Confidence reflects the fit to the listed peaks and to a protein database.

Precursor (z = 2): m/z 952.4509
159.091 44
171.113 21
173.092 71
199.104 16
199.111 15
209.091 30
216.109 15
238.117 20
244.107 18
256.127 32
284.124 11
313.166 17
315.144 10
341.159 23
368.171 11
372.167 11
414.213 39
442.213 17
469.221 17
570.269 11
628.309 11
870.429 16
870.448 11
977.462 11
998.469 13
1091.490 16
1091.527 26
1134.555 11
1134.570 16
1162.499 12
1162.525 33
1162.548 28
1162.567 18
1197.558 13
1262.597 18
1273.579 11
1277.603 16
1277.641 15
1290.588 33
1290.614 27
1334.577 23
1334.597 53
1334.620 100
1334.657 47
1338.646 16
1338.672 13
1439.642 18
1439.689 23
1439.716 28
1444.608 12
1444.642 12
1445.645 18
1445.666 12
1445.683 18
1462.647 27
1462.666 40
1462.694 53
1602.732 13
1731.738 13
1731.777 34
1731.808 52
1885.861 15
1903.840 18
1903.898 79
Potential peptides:
1. TPGWQGWNNRIEYEPG (99%)
Modifications: none
Molecular formula: C86H118N24O26
Calculated mass: 1902.8649 Da
Precursor error: +11.7 ppm
Cleavages seen: 11 of 15
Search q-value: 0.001
Species: Homo sapiens
Order not fixed by the main ion series: T1-P2, N9-R10, I11-E12, P15-G16
Fragment ions:
W immonium 159.091
a2 171.113
y2 173.092
b2 199.111
b3-H2O 238.117
b3 256.127
y3-H2O 284.124
internal-PGW 341.159
internal-GWQ 372.167
a4 414.213
b4 442.213
internal-PGWQ 469.221
b5 570.269
y8 977.462
y9 1091.527
b10 1197.558
y10 1277.603
y11 1334.620
b12 1439.689
y12-H2O 1444.642
y12-NH3 1445.645
y12-H2O iso1 1445.666
y12 1462.666
b13 1602.732
b14 1731.777
precursor 1903.898

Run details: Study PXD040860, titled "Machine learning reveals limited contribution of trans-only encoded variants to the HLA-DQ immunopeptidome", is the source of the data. Sample: Homo sapiens. HLA-DQ-bound peptides were purified with an HLA-DQ-specific antibody from 16 HLA-homozygous B lymphoblastoid cell lines covering 14 frequent HLA-DQ molecules. The data were used to train and evaluate a peptide presentation predictor and to test whether trans-only HLA-DQ alpha/beta variants contribute to the HLA-DQ immunopeptidome. Each cell line's eluate was fractionated by reversed-phase HPLC, and each fraction was run separately. The sample: run type: fraction series; strain: IHW09100; material: HLA-homozygous B lymphoblastoid cells; medium: RPMI with 15% fetal bovine serum and sodium pyruvate; extract: HLA-DQ-bound peptides (SPVL3 antibody affinity eluate); fraction: RP-HPLC fraction 22. The spectra come from peptides that were not subjected to protease digestion. Acquisition instrument: TripleTOF 5600.